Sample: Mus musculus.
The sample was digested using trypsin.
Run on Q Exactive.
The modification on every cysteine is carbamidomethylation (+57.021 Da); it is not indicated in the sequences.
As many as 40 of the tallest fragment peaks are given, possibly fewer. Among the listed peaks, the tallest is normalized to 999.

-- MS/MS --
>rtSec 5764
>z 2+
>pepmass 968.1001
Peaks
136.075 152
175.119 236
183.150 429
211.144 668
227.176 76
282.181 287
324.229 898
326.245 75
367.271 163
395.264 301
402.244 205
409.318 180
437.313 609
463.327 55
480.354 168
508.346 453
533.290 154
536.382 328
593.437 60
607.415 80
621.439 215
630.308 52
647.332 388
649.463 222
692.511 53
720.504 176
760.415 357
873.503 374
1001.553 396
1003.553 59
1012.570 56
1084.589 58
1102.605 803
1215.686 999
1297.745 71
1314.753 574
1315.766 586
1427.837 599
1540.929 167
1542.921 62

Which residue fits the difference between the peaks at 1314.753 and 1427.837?
gap=113.084; residue=leucine or isoleucine (L/I); residue mass=113.084

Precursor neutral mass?
Take the m/z, subtract 1.00728, multiply what remains by 2, and you get 1934.186 Da.

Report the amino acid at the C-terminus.
That is arginine (R).

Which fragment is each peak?
y1 at 175.119, internal PL-CO at 183.150, internal PL at 211.144, internal LL at 227.176, b3 at 282.181, internal PLL at 324.229, internal LLV at 326.245, a4 at 367.271, b4 at 395.264, y3 at 402.244, internal PLLL at 437.313, a5 at 480.354, b5 at 508.346, y4 at 533.290, internal PLLLV at 536.382, a6 at 593.437, b6 at 621.439, y5-NH3 at 630.308, y5 at 647.332, internal PLLLVL at 649.463, a7 at 692.511, b7 at 720.504, y6 at 760.415, y7 at 873.503, y8 at 1001.553, y9-H2O at 1084.589, y9 at 1102.605, y10 at 1215.686, y11-NH3 at 1297.745, y11 at 1314.753, y11 iso1 at 1315.766, y12 at 1427.837, y13 at 1540.929

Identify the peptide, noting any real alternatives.
* LAPLLLVLTQLINMNLR, very high, 99%

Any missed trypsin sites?
No site was missed.

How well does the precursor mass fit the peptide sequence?
Using the theoretical m/z of 968.0948, one obtains an error of +5.5 ppm.

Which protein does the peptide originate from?
UDP-glucose:glycoprotein glucosyltransferase 1 (Uggt1, Q6P5E4), residues 1003 to 1019.

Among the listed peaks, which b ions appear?
b3, b4, b5, b6 and b7.